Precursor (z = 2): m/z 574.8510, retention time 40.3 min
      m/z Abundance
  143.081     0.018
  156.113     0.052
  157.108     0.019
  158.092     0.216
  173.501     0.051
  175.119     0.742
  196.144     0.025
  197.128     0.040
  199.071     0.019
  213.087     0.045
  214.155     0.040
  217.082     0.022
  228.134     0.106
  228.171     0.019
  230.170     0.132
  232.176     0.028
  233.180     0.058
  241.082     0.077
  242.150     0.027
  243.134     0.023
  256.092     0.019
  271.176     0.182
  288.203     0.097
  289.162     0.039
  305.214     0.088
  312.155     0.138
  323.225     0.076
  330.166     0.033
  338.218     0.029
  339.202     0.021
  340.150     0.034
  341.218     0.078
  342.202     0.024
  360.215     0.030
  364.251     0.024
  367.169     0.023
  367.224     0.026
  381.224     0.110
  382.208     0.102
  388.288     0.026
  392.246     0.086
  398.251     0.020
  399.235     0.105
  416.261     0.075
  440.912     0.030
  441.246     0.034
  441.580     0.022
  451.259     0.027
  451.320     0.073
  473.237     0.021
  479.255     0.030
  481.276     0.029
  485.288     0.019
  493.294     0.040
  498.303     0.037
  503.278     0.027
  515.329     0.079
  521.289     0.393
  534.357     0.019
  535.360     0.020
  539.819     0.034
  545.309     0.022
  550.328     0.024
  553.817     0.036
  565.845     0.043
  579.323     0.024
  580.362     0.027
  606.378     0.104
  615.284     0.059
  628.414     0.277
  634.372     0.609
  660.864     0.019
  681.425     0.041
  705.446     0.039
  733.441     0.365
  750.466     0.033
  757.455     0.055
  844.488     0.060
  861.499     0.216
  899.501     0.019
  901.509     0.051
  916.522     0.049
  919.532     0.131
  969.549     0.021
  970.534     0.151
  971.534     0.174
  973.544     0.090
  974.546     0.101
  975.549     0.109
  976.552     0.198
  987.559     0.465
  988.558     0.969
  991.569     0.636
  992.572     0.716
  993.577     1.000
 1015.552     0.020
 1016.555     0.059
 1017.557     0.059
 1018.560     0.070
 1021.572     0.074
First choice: (+304.21)-SEIVQLR, 99%
Elemental formula: C44[13C]7H90N12[15N]2O15 | Matched intensity: 35% | Residues whose order the peaks leave open: none
Assigned peaks:
  157.108 y1-H2O
  158.092 y1-NH3
  175.119 y1
  271.176 y2-NH3
  288.203 y2
  305.214 cleaved tag
  341.218 int IVQ
  342.202 int EIV
  364.251 a1
  392.246 b1
  398.251 y3-H2O
  399.235 y3-NH3
  416.261 y3
  493.294 a2
  498.303 y4-NH3
  503.278 b2-H2O
  515.329 y4
  521.289 b2
  565.845 p-H2O^2+
  606.378 a3
  628.414 y5
  634.372 b3
  705.446 a4
  733.441 b4
  757.455 y6
  861.499 b5

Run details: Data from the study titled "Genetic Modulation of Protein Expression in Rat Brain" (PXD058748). The sample was prepared from Rattus norvegicus. Conditions of this sample: material: whole brain. The peptides come from proteins digested with trypsin. Which instrument and fragmentation? Orbitrap Fusion and HCD.